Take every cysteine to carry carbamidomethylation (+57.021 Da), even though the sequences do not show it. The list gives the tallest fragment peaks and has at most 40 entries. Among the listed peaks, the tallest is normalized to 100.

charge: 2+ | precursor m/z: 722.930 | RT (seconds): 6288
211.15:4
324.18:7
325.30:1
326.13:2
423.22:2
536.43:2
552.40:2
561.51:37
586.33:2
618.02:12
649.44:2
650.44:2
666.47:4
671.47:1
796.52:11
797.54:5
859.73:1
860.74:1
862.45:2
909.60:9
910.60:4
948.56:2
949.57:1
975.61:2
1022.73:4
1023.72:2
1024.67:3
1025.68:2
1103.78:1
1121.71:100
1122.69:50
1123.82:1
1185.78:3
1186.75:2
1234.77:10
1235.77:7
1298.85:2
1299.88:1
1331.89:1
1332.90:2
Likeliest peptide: IPIPDLPLYYLK
Confidence: 0.99
Theoretical neutral mass: 1443.8377 Da | Cleavages seen: 9 of 11 | Precursor neutral mass: 1443.845 Da
Fragment assignments:
m/z 211.15: b2
m/z 324.18: b3
m/z 536.43: b5
m/z 561.51: y9++
m/z 618.02: y10++
m/z 649.44: b6
m/z 666.47: y11++
m/z 796.52: y6
m/z 797.54: y6 isotope
m/z 909.60: y7
m/z 910.60: y7 isotope
m/z 1022.73: b9
m/z 1023.72: b9 isotope
m/z 1024.67: y8
m/z 1025.68: y8 isotope
m/z 1121.71: y9
m/z 1122.69: y9 isotope
m/z 1185.78: b10
m/z 1186.75: b10 isotope
m/z 1234.77: y10
m/z 1235.77: y10 isotope
m/z 1298.85: b11
m/z 1299.88: b11 isotope

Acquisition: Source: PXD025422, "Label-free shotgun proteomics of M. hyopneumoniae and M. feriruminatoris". Species listed for the study: Mesomycoplasma hyopneumoniae 232 and Mycoplasma feriruminatoris. Sample conditions: strain: 232; material: cells; medium: Hayflick medium without glucose with 0.5% sodium pyruvate; time: 48 h growth. Digestion was done with trypsin. Instrument: LTQ Orbitrap Velos; fragmentation: CID. Low-resolution MS/MS; allow 0.5 m/z on fragment masses.